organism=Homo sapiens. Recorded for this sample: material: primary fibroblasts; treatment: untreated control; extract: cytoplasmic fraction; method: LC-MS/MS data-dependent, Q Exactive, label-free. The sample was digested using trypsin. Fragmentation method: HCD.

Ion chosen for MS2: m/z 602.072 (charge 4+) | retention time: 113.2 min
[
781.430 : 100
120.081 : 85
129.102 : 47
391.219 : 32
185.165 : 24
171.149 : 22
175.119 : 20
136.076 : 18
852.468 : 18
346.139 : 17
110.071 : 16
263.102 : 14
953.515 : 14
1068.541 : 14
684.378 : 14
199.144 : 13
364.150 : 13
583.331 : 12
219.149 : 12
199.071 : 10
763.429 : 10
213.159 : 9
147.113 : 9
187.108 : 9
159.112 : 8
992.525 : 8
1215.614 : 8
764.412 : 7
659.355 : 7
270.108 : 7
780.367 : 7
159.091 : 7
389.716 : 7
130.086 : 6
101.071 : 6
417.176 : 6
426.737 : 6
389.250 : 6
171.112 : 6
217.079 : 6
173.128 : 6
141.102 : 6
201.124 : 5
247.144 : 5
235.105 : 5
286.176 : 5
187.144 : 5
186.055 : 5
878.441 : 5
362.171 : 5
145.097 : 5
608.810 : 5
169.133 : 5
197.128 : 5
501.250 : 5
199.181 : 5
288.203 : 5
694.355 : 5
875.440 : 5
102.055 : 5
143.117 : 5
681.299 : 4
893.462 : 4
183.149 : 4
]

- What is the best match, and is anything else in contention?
  - LVKGM(+15.99)NFSVVVFDTAPTGHTLR - high, 99%

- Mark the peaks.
  110.071 [H immonium], 120.081 [F immonium], 159.112 [int SV-CO], 171.149 [int VV-CO], 175.119 [y1], 185.165 [a2], 187.108 [int SV], 199.071 [int DT-H2O], 199.144 [int VV], 213.159 [b2], 217.079 [int DT], 219.149 [int VF-CO], 247.144 [int VF], 263.102 [int FD], 286.176 [int SVV], 288.203 [y2], 346.139 [int FDT-H2O], 362.171 [int VFD], 364.150 [int FDT], 389.250 [y3], 391.219 [y7 2+], 426.737 [y8 2+], 583.331 [y5], 659.355 [b6], 684.378 [y6], 781.430 [y7], 852.468 [y8], 875.440 [b8-H2O], 953.515 [y9], 992.525 [b9], 1068.541 [y10], 1215.614 [y11]

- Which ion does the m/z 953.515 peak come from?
  The ion observed at m/z 953.515 is y9. It represents the last 9 residues (TAPTGHTLR), charge 1+.

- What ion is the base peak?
  The ion observed at m/z 781.430 is y7. It represents the last 7 residues (PTGHTLR), charge 1+.

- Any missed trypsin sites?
  1: after K3.

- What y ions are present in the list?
  y1, y2, y3, y5, y6, y7, y8, y9, y10 and y11.